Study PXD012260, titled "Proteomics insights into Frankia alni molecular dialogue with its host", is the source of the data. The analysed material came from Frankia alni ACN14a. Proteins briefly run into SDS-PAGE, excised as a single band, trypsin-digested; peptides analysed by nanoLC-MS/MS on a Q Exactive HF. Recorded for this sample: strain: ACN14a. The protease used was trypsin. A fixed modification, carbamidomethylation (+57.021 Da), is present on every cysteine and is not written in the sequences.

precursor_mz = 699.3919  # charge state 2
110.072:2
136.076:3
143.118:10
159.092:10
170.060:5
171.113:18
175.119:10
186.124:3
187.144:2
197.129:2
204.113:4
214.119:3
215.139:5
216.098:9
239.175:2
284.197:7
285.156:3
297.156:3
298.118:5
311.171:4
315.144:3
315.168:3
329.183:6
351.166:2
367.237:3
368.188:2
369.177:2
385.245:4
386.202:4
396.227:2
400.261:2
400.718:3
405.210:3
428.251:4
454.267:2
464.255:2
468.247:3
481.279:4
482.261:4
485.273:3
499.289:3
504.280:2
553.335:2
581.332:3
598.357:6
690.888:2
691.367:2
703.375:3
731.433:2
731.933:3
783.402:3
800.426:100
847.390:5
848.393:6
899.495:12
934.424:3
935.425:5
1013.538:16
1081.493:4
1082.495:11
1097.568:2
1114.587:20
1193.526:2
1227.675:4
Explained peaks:
143.118: a2
171.113: b2
175.119: y1
186.124: internal NV-CO
187.144: internal IT-CO
197.129: internal VP
214.119: internal NV
215.139: internal IT
216.098: internal TN
284.197: b3
297.156: internal PAQ
311.171: internal NVP
315.168: internal TNV
329.183: internal ITN
367.237: b4-H2O
385.245: b4
396.227: internal VPAQ
400.718: y7++
405.210: y3
428.251: internal VITN
481.279: b5-H2O
482.261: b5-NH3
499.289: b5
504.280: y4
581.332: b6-NH3
598.357: b6
703.375: y6
783.402: y7-NH3
800.426: y7
899.495: y8
1013.538: y9
1097.568: y10-NH3
1114.587: y10
1227.675: y11
Likeliest peptide: AVITNVPAQVTER
Est. probability: 99%
Modifications: none
Molecular formula: C60H104N18O20
Monoisotopic mass: 1396.7674 Da
Precursor error: +1.3 ppm
Intensity explained: 73%
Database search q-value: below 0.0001
Protein: Branched-chain amino acid transport system substrate-binding protein (FRAAL3391, Q0RKC3)
Position in protein: 244-256
Precursor neutral mass: 1396.769 Da
Residues the ladder does not order: A1-V2, A8-Q9, T11-E12